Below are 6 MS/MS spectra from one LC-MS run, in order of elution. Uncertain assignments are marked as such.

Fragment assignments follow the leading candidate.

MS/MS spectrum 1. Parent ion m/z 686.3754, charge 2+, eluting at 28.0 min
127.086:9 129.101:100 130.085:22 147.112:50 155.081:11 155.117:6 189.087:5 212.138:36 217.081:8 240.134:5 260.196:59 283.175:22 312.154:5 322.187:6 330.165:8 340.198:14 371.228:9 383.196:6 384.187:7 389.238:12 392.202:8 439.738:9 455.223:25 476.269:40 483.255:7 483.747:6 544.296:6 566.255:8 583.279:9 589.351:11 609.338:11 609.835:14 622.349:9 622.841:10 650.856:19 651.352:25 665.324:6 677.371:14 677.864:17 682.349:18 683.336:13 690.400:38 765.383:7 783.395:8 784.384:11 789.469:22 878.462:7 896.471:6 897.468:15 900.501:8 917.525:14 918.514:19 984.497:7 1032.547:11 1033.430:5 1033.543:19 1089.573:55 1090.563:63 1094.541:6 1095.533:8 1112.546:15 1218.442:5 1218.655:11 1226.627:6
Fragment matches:
  127.086 a2
  129.101 y1-H2O
  130.085 y1-NH3
  147.112 y1
  155.081 b2
  189.087 int(SE-CO)
  217.081 int(SE)
  260.196 y2
  283.175 b3
  312.154 int(ISE-H2O)
  322.187 b4-H2O
  330.165 int(ISE)
  340.198 b4
  371.228 y3-H2O
  383.196 b8-H2O²⁺
  389.238 y3
  392.202 b8²⁺
  439.738 b9-H2O²⁺
  455.223 b5
  476.269 y4
  483.255 b10-H2O²⁺
  483.747 b10-NH3²⁺
  566.255 b6-NH3
  583.279 b6
  589.351 y5
  609.338 y11²⁺
  609.835 y11²⁺ 13C
  665.324 b7-NH3
  677.371 precursor-H2O²⁺
  677.864 precursor-NH3²⁺
  682.349 b7
  690.400 y6
  765.383 b8-H2O
  783.395 b8
  789.469 y7
  878.462 b9-H2O
  896.471 b9
  900.501 y8-NH3
  917.525 y8
  1032.547 y9
  1089.573 y10
  1094.541 b11-H2O
  1095.533 b11-NH3
  1112.546 b11
Call: (+26.02)-AGKGDQVTISEIK - fair
Neutral mass: 1370.736 Da

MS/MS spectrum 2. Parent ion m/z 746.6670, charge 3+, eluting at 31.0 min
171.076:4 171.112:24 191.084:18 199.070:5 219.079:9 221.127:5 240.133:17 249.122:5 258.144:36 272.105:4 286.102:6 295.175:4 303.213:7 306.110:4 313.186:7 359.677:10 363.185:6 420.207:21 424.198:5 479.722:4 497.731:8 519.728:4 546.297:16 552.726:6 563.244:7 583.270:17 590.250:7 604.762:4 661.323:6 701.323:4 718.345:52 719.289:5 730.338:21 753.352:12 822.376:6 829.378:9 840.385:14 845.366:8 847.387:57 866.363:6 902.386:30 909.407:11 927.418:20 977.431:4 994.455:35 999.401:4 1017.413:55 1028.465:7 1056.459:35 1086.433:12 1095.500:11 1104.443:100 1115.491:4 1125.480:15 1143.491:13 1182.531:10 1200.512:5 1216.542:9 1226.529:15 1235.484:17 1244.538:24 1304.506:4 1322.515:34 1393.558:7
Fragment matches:
  221.127 int(TF-CO)
  249.122 int(TF)
  303.213 y2
  359.677 y6²⁺
  424.198 y7²⁺
  497.731 y8²⁺
  519.728 b8-H2O²⁺
  546.297 y4
  563.244 b9-H2O²⁺
  661.323 y5
  701.323 y6-NH3
  718.345 y6
  753.352 b5
  822.376 b6-H2O
  829.378 y7-H2O
  840.385 b6
  847.387 y7
  909.407 b7-H2O
  927.418 b7
  977.431 y8-NH3
  994.455 y8
  1028.465 a8
  1056.459 b8
  1095.500 y9
  1115.491 a9
  1125.480 b9-H2O
  1143.491 b9
  1182.531 y10
  1216.542 a10
  1226.529 b10-H2O
  1244.538 b10
Call: (+42.01)-IDRYYSSESTFEGDNERK - fair
Neutral mass: 2236.979 Da

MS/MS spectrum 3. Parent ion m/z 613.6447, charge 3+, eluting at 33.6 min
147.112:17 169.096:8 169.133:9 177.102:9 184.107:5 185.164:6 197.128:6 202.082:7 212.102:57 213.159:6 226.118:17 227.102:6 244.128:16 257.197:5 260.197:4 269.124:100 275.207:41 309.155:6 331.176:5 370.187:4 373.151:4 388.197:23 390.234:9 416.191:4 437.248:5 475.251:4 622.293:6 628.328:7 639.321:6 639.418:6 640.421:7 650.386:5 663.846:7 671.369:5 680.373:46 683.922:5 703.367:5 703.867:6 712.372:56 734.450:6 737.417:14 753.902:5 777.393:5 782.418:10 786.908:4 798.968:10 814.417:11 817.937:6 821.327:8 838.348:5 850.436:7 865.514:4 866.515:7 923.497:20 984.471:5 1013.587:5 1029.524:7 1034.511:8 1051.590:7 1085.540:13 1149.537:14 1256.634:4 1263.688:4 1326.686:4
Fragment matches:
  147.112 y1
  169.096 int(PA)
  184.107 a3
  212.102 b3
  226.118 int(PAG)
  244.128 int(DK)
  257.197 y2-H2O
  269.124 b4
  275.207 y2
  373.151 int(PAGM(+15.99))
  388.197 a5
  390.234 y3
  416.191 b5
  628.328 y10²⁺
  650.386 y5
  663.846 y11²⁺
  680.373 y12-CH4SO²⁺
  703.367 y12-H2O²⁺
  703.867 y12-H2O²⁺ 13C
  712.372 y12²⁺
  737.417 y6
  777.393 y13-NH3²⁺
  782.418 y14-CH4SO²⁺
  814.417 y14²⁺
  923.497 y7
  1051.590 y8
  1326.686 y11
Call: (+26.02)-GGAGFPAGM(+15.99)KWSFIDKK - good
Modifications: an acetaldehyde adduct on the N-terminus and oxidation on M9 | Explained intensity: 68% | Neutral mass: 1837.912 Da

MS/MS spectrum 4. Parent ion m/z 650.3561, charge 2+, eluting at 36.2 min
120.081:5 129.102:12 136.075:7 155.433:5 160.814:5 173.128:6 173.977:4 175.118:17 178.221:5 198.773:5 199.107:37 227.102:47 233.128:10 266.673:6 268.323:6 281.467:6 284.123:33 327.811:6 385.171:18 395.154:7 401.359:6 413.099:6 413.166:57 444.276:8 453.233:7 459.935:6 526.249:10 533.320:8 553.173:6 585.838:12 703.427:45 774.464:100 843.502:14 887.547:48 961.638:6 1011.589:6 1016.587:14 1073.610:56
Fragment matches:
  175.118 y1
  199.107 a2
  227.102 b2
  284.123 b3
  385.171 a4
  395.154 b4-H2O
  413.166 b4
  444.276 y8²⁺
  526.249 b5
  533.320 y4
  703.427 y6
  774.464 y7
  887.547 y8
  1016.587 y9
  1073.610 y10
Call: (+26.02)-EAGEIAGLKVMR - good
Modifications: an acetaldehyde adduct on the N-terminus | Explained intensity: 76% | Neutral mass: 1298.698 Da

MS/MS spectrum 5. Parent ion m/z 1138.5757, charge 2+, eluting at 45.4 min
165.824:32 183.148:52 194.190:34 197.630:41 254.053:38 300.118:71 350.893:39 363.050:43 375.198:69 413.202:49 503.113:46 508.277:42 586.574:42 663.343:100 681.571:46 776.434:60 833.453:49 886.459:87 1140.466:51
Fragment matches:
  183.148 a2
  300.118 int(PSD)
  375.198 y3
  413.202 b4
  508.277 b5-H2O
  663.343 b6
  776.434 b7
  833.453 b8
  886.459 y8
Call: (+26.02)-ALDSLHLGSQDNLPSDVLNNK - tentative
Neutral mass: 2275.137 Da

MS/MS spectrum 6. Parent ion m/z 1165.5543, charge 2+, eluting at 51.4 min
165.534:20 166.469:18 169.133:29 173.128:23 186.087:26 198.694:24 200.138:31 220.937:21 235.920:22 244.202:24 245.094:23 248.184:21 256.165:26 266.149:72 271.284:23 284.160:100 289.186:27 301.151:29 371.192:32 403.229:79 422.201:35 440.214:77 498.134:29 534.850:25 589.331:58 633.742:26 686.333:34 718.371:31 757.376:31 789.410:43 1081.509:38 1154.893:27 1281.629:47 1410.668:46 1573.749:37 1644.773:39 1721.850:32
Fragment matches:
  186.087 int(NA)
  200.138 y2-H2O
  256.165 a2
  266.149 b2-H2O
  284.160 b2
  289.186 y3
  301.151 int(SVN)
  371.192 b3
  403.229 y4
  440.214 b4-H2O
  589.331 y6
  686.333 b6
  718.371 y7
  757.376 b7
  789.410 y8
  1081.509 y10
  1281.629 y12
  1410.668 y13
  1573.749 y14
  1644.773 y15
Call: (+42.01)-IQSSIDAYESLYEAESVNAAK - good
Modifications: acetylation on the N-terminus | Explained intensity: 68% | Neutral mass: 2329.094 Da

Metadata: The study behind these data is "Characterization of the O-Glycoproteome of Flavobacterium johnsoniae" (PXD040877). The specimen is from Flavobacterium johnsoniae UW101. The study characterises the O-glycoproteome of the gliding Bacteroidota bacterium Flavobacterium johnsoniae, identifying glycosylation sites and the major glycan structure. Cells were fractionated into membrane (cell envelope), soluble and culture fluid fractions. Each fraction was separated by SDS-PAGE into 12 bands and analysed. Conditions of this sample: strain: UW101; extract: SDS-PAGE gel bands, trypsin digest. Enzyme used for proteolysis: trypsin. Recorded on Orbitrap Fusion Lumos.